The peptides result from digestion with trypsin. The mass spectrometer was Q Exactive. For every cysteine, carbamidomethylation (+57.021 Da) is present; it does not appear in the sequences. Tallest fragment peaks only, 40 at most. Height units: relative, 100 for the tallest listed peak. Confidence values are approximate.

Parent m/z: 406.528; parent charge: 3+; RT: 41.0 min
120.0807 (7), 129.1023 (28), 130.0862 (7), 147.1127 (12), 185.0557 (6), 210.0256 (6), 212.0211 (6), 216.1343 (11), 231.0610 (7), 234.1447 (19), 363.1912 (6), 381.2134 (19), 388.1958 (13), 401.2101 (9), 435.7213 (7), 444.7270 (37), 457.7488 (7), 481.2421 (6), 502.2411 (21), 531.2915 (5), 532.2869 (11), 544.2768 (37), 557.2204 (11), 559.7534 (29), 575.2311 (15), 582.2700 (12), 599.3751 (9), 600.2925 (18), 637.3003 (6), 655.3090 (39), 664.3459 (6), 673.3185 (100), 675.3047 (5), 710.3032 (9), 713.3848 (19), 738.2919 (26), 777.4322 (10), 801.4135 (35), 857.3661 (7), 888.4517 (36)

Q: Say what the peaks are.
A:
* 147.1127 = y1 +K
* 234.1447 = y2 +S
* 381.2134 = y3 +F
* 544.2768 = y4 +Y
* 673.3185 = y5 +E
* 801.4135 = y6 +K
* 401.2101 = y6^2
* 888.4517 = y7 +S
* 444.7270 = y7^2
* 502.2411 = y8^2 +D
* 559.7534 = y9^2 +D
* 129.1023 = y1-H2O
* 130.0862 = y1-NH3
* 216.1343 = y2-H2O
* 655.3090 = y5-H2O
* 435.7213 = y7-H2O^2
* 231.0610 = internal DD
* 120.0807 = imm. F

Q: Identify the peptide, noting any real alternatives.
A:
1. VDDSKEYFSK 0.99